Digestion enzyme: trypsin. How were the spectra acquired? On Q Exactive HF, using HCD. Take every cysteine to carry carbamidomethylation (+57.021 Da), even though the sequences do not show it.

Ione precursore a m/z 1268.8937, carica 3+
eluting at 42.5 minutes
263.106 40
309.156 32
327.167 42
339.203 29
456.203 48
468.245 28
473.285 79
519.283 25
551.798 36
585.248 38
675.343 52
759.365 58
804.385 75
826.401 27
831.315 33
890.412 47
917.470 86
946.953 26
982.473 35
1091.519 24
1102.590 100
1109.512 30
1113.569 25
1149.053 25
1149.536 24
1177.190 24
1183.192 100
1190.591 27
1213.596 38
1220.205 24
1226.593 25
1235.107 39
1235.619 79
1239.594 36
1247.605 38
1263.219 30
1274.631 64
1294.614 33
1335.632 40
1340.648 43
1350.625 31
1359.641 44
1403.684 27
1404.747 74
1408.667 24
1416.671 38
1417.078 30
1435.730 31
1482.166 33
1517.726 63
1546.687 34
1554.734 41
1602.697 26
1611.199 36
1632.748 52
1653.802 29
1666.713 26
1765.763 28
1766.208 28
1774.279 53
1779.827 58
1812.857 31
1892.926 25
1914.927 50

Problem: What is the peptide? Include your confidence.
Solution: [Acetyl]-SQPTQEEMDEYKDAFALFDNEGDGKIESDQIGR
Estimated confidence: firm
Runners-up: none found

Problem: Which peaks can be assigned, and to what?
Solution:
m/z 327.167: a_3
m/z 456.203: b_4
m/z 473.285: y_4
m/z 551.798: y_10^2
m/z 585.248: internal-PTQEE
m/z 675.343: y_6
m/z 759.365: y_14^2
m/z 804.385: y_7
m/z 890.412: y_16^2
m/z 917.470: y_8
m/z 946.953: y_17^2
m/z 982.473: y_18^2
m/z 1091.519: y_20^2
m/z 1102.590: y_10
m/z 1149.053: y_21^2
m/z 1183.192: y_31^3
m/z 1263.219: prec-NH3^3
m/z 1274.631: y_12
m/z 1294.614: y_23^2
m/z 1350.625: y_24-NH3^2
m/z 1403.684: y_13
m/z 1416.671: y_25^2
m/z 1482.166: y_26^2
m/z 1517.726: y_14
m/z 1546.687: y_27^2
m/z 1602.697: y_28-NH3^2
m/z 1611.199: y_28^2
m/z 1632.748: y_15
m/z 1666.713: b_29^2
m/z 1765.763: y_31-NH3^2
m/z 1774.279: y_31^2
m/z 1779.827: y_16
m/z 1892.926: y_17